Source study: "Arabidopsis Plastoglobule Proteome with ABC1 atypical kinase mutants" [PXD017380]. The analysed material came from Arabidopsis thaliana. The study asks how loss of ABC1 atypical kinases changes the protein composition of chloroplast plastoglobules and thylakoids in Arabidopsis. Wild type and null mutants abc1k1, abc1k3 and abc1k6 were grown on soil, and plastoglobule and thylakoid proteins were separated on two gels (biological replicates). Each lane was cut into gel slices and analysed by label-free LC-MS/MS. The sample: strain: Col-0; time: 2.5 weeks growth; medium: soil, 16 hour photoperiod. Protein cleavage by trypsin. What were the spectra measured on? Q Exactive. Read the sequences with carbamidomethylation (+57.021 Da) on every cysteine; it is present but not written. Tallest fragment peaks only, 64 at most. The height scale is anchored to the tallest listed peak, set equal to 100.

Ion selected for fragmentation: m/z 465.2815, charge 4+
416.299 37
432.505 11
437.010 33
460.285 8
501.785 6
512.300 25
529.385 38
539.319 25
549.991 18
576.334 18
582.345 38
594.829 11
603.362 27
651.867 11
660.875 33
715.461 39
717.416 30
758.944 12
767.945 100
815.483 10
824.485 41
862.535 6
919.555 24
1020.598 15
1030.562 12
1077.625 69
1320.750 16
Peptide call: IPLTLDKGTGFWILKR [99%]
Modifications: none
Share of listed intensity explained: 92%
Backbone bonds with an ion: 13 of 15
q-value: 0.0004
Residues whose order the peaks leave open: L14-R16
Annotated peaks:
416.299 37 y3
432.505 11 unassigned
437.010 33 y15++++
460.285 8 y7++
501.785 6 unassigned
512.300 25 y13+++
529.385 38 y4
539.319 25 y9++
549.991 18 y14+++
576.334 18 unassigned
582.345 38 y15+++
594.829 11 unassigned
603.362 27 y10++
651.867 11 y11-H2O++
660.875 33 y11++
715.461 39 y5
717.416 30 y12++
758.944 12 y13-H2O++
767.945 100 y13++
815.483 10 y14-H2O++
824.485 41 y14++
862.535 6 y6
919.555 24 y7
1020.598 15 y8
1030.562 12 unassigned
1077.625 69 y9
1320.750 16 y11